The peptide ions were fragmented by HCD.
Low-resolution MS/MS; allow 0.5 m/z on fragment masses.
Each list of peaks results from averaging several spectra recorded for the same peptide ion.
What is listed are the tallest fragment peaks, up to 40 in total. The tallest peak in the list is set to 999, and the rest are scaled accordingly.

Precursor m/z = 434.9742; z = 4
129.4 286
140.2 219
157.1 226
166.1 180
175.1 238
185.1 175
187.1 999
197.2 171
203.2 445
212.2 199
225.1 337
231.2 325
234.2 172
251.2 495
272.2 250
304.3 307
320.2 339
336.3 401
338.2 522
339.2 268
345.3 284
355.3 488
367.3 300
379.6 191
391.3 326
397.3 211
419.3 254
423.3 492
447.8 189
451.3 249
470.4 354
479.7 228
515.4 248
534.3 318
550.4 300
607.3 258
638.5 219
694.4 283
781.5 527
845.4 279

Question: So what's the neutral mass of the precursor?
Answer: It comes to 1735.868 Da, via (m/z − 1.00728) × 4.

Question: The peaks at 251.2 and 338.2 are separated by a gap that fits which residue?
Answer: The residue mass of serine (S) is 87.0, which matches the gap of 87.0.

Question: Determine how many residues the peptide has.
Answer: Peptide length = 16 residues.

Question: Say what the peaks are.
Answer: b3 = 338.2; b2 = 251.2; y7++ or a4 = 423.3; y5++ = 336.3; b3-H2O or y8+++ = 320.2; y4 = 534.3; b5 = 550.4; y7 = 845.4; y3 = 419.3; y2 = 272.2; b4 = 451.3; y9++ = 515.4; y1 = 175.1; y8++ = 479.7; y1-H2O = 157.1; y6++ = 379.6

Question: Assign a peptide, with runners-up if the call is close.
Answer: IHSLVASALSSHDM(+15.99)PR (almost certain)

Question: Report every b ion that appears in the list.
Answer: b2, b3, b4 and b5.

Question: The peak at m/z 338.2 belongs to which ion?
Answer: Peak m/z 338.2 -> b3: the first 3 residues (IHS), charge 1+.

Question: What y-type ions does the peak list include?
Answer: y1, y2, y3, y4, y5, y6, y7, y8 and y9.